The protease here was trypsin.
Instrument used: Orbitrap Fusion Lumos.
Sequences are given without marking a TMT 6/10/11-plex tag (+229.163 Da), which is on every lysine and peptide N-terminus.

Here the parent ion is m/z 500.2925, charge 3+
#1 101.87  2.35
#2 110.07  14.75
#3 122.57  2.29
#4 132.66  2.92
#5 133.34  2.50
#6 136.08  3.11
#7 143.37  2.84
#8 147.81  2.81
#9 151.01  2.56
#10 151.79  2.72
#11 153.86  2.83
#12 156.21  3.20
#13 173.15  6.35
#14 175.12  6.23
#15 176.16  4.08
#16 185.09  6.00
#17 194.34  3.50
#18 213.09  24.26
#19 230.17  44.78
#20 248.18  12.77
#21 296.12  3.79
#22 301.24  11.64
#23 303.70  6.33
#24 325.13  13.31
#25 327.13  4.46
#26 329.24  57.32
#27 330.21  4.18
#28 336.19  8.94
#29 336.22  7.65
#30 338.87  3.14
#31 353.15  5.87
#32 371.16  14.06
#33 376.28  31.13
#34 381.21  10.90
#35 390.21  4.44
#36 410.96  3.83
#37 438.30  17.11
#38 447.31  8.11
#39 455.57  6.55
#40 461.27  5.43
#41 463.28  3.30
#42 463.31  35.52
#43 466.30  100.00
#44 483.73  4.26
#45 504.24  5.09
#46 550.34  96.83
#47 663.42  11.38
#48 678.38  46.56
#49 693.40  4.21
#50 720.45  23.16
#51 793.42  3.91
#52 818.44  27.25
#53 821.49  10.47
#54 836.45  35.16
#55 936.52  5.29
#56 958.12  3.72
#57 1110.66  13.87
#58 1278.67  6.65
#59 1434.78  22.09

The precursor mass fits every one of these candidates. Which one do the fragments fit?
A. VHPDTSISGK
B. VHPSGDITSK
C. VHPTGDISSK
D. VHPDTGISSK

Candidate D: VHPDTGISSK.

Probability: 99%
What each peak is:
466.30 → b2
550.34 → y3
329.24 → b1
678.38 → b4
230.17 → tag ion
463.31 → y2
836.45 → b6
376.28 → y1
818.44 → b6-H2O
213.09 → internal PD
720.45 → y5
438.30 → a2
110.07 → imm. H
371.16 → internal PDTG
301.24 → a1
663.42 → y4
381.21 → b5-H2O++
821.49 → y6
185.09 → internal PD-CO
936.52 → y7
390.21 → b5++